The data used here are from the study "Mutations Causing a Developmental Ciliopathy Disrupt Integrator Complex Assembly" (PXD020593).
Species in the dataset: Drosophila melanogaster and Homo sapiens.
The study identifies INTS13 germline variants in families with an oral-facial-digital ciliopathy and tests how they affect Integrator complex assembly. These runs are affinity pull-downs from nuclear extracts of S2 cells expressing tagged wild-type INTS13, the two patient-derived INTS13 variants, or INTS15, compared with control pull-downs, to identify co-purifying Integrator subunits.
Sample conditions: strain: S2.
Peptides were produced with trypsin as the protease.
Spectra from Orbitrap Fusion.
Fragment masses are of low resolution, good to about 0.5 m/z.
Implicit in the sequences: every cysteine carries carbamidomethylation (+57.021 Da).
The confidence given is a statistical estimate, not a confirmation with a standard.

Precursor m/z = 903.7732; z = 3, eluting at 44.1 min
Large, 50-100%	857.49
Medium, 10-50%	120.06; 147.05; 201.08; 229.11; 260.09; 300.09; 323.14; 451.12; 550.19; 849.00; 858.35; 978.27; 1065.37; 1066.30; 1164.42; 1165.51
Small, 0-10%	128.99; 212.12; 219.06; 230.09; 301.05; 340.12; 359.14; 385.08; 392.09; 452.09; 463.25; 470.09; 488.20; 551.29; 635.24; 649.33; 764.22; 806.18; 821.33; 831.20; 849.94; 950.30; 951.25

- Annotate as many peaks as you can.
  147.05 -> y1, 260.09 -> y2, 359.14 -> y3, 488.20 -> y4, 635.24 -> y5, 821.33 -> y6, 950.30 -> y7, 1065.37 -> y8, 1164.42 -> y9, 857.49 -> y14++, 229.11 -> b2, 300.09 -> b3, 128.99 -> y1-H2O, 470.09 -> y4-H2O, 831.20 -> b8-H2O, 978.27 -> b9-H2O, 764.22 -> b14-H2O++, 201.08 -> a2, 120.06 -> imm. F, 951.25 -> y7 M+1, 1066.30 -> y8 M+1, 1165.51 -> y9 M+1

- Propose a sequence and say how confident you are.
  * DLAFEDGTFPPQQVVDEWFEVLK (firm)

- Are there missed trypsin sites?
  No.

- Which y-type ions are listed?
  y1, y2, y3, y4, y5, y6, y7, y8, y9 and y14.